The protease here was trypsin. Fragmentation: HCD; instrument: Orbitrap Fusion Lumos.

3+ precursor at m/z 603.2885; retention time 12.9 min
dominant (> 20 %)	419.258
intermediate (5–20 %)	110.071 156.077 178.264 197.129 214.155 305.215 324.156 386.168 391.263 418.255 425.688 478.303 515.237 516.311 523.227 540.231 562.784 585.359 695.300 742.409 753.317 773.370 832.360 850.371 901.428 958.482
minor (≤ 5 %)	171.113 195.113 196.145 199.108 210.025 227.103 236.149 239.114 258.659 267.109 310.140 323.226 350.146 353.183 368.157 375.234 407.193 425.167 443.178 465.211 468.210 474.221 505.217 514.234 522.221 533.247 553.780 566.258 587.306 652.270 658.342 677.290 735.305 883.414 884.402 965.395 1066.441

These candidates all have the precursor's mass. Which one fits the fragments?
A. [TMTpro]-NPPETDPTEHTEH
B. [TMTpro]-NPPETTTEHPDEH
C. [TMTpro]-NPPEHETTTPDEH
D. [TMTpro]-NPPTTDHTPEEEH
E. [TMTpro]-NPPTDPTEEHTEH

A
Matched fragment ions of the b and y series: 14 for A, 7 for B, 7 for C, 4 for D and 7 for E.

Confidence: very high
Annotated peaks:
m/z 156.077: y(1)
m/z 386.168: y(3)
m/z 523.227: y(4)
m/z 652.270: y(5)
m/z 753.317: y(6)
m/z 850.371: y(7)
m/z 425.688: y(7)^2+
m/z 965.395: y(8)
m/z 1066.441: y(9)
m/z 695.300: y(12)^2+
m/z 419.258: b(1)
m/z 516.311: b(2)
m/z 742.409: b(4)
m/z 958.482: b(6)
m/z 267.109: y(2)-H2O
m/z 368.157: y(3)-H2O
m/z 505.217: y(4)-H2O
m/z 735.305: y(6)-H2O
m/z 832.360: y(7)-H2O
m/z 391.263: a(1)
m/z 171.113: int. PT-CO
m/z 195.113: int. PP
m/z 199.108: int. PT
m/z 227.103: int. PE
m/z 239.114: int. HT
m/z 324.156: int. PPE
m/z 443.178: int. PETD
m/z 465.211: int. PTEH
m/z 540.231: int. PPETD
m/z 566.258: int. PTEHT
m/z 110.071: immonium H
m/z 305.215: whole tag